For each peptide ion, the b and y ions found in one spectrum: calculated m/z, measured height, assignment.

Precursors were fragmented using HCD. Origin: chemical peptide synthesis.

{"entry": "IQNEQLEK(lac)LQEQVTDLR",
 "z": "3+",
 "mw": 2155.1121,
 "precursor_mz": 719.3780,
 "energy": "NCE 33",
 "data": [[175.119, 19, "y1"], [242.150, 34, "b2"], [288.203, 100, "y2"], [302.177, 1, "y5^2+"], [356.193, 9, "b3"], [403.230, 13, "y3"], [485.235, 20, "b4"], [504.278, 39, "y4"], [603.346, 34, "y5"], [613.294, 16, "b5"], [726.378, 13, "b6"], [731.405, 46, "y6"], [855.421, 19, "b7"], [860.447, 69, "y7"], [988.506, 66, "y8"], [991.507, 1, "b16^2+"], [1055.537, 12, "b8"], [1101.590, 32, "y9"], [1168.621, 3, "b9"], [1301.706, 7, "y10"], [1430.749, 5, "y11"], [1543.833, 2, "y12"]]}

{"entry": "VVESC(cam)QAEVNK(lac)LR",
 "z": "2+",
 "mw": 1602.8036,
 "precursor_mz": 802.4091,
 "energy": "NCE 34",
 "data": [[175.119, 27, "y1"], [199.144, 55, "b2"], [288.203, 13, "y2"], [328.187, 14, "b3"], [415.219, 5, "b4"], [488.319, 13, "y3"], [515.288, 9, "y8^2+"], [602.362, 49, "y4"], [701.430, 50, "y5"], [830.473, 64, "y6"], [901.510, 100, "y7"], [1029.569, 57, "y8"], [1316.615, 6, "b11"]]}

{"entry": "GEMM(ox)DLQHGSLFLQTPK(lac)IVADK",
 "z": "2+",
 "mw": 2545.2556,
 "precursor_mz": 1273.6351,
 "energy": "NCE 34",
 "data": [[147.113, 40, "y1"], [262.140, 80, "y2"], [318.112, 24, "b3"], [333.177, 100, "y3"], [432.245, 64, "y4"], [545.329, 55, "y5"], [842.498, 80, "y7"], [943.546, 31, "y8"], [958.376, 27, "b8"]]}

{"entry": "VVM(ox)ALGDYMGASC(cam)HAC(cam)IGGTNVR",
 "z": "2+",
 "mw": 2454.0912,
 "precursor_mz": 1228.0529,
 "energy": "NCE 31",
 "data": [[175.119, 27, "y1"], [199.144, 15, "b2"], [274.187, 5, "y2"], [346.180, 55, "b3"], [388.230, 25, "y3"], [417.217, 100, "b4"], [489.278, 22, "y4"], [530.301, 24, "b5"], [546.299, 20, "y5"], [587.322, 5, "b6"], [603.321, 89, "y6"], [702.349, 54, "b7"], [716.405, 18, "y7"], [865.412, 29, "b8"], [934.895, 24, "y17^2+"], [1211.543, 11, "b12"], [1868.784, 12, "y17"], [1966.828, 5, "b19"]]}

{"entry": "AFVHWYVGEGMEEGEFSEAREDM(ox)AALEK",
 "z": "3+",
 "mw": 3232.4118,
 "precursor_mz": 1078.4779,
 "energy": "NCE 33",
 "data": [[147.113, 28, "y1"], [219.113, 30, "b2"], [276.155, 28, "y2"], [318.181, 9, "b3"], [389.239, 25, "y3"], [455.240, 90, "b4"], [460.277, 18, "y4"], [531.314, 10, "y5"], [545.261, 3, "b9^2+"], [573.772, 3, "b10^2+"], [575.282, 5, "y10^2+"], [641.319, 54, "b5"], [678.349, 12, "y6"], [756.854, 4, "y13^2+"], [804.383, 43, "b6"], [849.886, 6, "y15^2+"], [903.451, 31, "b7"], [914.407, 4, "y16^2+"], [922.419, 2, "y8"], [960.473, 7, "b8"], [1044.448, 4, "y18^2+"], [1072.959, 12, "y19^2+"], [1078.520, 100, "y9"], [1089.515, 10, "b9"], [1137.480, 6, "y20^2+"], [1146.537, 10, "b10"], [1149.557, 5, "y10"], [1156.507, 3, "b20^2+"], [1165.991, 30, "y21^2+"], [1215.525, 20, "y22^2+"], [1277.577, 40, "b11"], [1297.057, 28, "y23^2+"], [1352.060, 3, "b23^2+"], [1365.631, 6, "y12"], [1387.578, 6, "b24^2+"], [1390.097, 20, "y24^2+"], [1406.620, 7, "b12"], [1423.097, 7, "b25^2+"], [1458.626, 6, "y25^2+"], [1479.639, 2, "b26^2+"], [1512.700, 10, "y13"], [1535.662, 3, "b13"], [1698.764, 6, "y15"], [1721.726, 4, "b15"], [1827.807, 3, "y16"], [1956.849, 2, "y17"]]}

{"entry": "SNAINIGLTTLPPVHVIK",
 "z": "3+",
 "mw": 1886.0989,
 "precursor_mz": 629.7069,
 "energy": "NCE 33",
 "data": [[147.113, 5, "y1"], [202.082, 36, "b2"], [260.197, 4, "y2"], [273.119, 27, "b3"], [346.726, 2, "y6^2+"], [359.265, 2, "y3"], [386.203, 4, "b4"], [395.253, 22, "y7^2+"], [496.324, 7, "y4"], [500.246, 5, "b5"], [502.319, 6, "y9^2+"], [613.330, 5, "b6"], [670.352, 3, "b7"], [692.445, 14, "y6"], [694.437, 2, "y13^2+"], [783.436, 3, "b8"], [789.498, 100, "y7"], [902.582, 8, "y8"], [985.531, 1, "b10"], [1003.630, 8, "y9"], [1104.678, 10, "y10"], [1217.762, 1, "y11"], [1274.783, 7, "y12"]]}

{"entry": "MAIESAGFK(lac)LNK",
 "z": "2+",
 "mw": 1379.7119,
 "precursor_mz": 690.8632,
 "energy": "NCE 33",
 "data": [[147.113, 26, "y1"], [203.085, 100, "b2"], [261.156, 23, "y2"], [316.169, 32, "b3"], [374.240, 25, "y3"], [425.245, 3, "y7^2+"], [445.212, 7, "b4"], [533.282, 2, "y9^2+"], [574.356, 24, "y4"], [660.302, 3, "b7"], [721.424, 10, "y5"], [778.446, 55, "y6"], [849.483, 37, "y7"], [936.515, 99, "y8"], [1007.487, 7, "b9"], [1065.557, 82, "y9"], [1178.642, 24, "y10"], [1249.679, 15, "y11"]]}

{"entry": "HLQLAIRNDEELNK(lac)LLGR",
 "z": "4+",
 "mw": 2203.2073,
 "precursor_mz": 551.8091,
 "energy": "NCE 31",
 "data": [[175.119, 19, "y1"], [229.658, 3, "y4^2+"], [232.140, 55, "y2"], [246.650, 1, "b4^2+"], [251.150, 37, "b2"], [282.169, 1, "b5^2+"], [316.191, 1, "b8^3+"], [329.716, 5, "y5^2+"], [338.711, 7, "b6^2+"], [345.224, 100, "y3"], [379.209, 5, "b3"], [386.737, 2, "y6^2+"], [416.761, 1, "b7^2+"], [420.226, 1, "y10^3+"], [443.279, 1, "y7^2+"], [458.309, 68, "y4"], [473.783, 1, "b8^2+"], [492.293, 6, "b4"], [516.271, 1, "b13^3+"], [531.296, 11, "b9^2+"], [563.330, 4, "b5"], [582.976, 29, "b14^3+"], [595.817, 19, "b10^2+"], [609.343, 1, "y15^3+"], [620.671, 1, "b15^3+"], [629.836, 1, "y10^2+"], [658.425, 19, "y5"], [660.339, 68, "b11^2+"], [676.414, 3, "b6"], [677.372, 1, "b17^3+"], [716.881, 19, "b12^2+"], [764.908, 6, "y12^2+"], [772.468, 21, "y6"], [773.902, 27, "b13^2+"], [821.450, 1, "y13^2+"], [832.515, 1, "b7"], [873.960, 9, "b14^2+"], [885.552, 1, "y7"], [913.510, 1, "y15^2+"], [930.502, 1, "b15^2+"], [946.558, 1, "b8"], [1061.585, 2, "b9"], [1319.670, 2, "b11"], [1432.754, 1, "b12"], [1546.797, 1, "b13"]]}